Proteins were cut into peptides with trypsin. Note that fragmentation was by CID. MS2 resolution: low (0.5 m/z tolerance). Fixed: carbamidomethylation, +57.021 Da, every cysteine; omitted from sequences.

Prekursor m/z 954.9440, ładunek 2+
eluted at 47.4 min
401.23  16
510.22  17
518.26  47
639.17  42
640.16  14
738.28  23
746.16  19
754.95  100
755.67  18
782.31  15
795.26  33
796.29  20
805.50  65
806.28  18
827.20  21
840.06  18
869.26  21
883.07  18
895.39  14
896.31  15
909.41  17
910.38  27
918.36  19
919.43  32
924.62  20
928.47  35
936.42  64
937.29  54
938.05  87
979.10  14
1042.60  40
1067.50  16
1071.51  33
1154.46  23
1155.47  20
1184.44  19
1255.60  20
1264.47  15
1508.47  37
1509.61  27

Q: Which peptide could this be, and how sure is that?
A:
1) VAETPQESAEEVETYAR, probability 99%

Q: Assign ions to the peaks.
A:
m/z 754.95: y(13)++
m/z 805.50: y(14)++
m/z 639.17: y(5)
m/z 1042.60: b(10)
m/z 1508.47: y(13)
m/z 1509.61: y(13) isotope
m/z 1154.46: y(10)
m/z 738.28: y(6) or b(7)-NH3
m/z 1155.47: y(10) isotope
m/z 510.22: y(4)
m/z 401.23: b(4)
m/z 1067.50: y(9)
m/z 896.31: b(9)-NH3 or y(16)-H2O++
m/z 895.39: b(9)-H2O
m/z 640.16: y(5) isotope

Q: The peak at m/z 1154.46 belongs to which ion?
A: m/z 1154.46 is labelled y(10), which refers to the last 10 residues (SAEEVETYAR), charge 1+.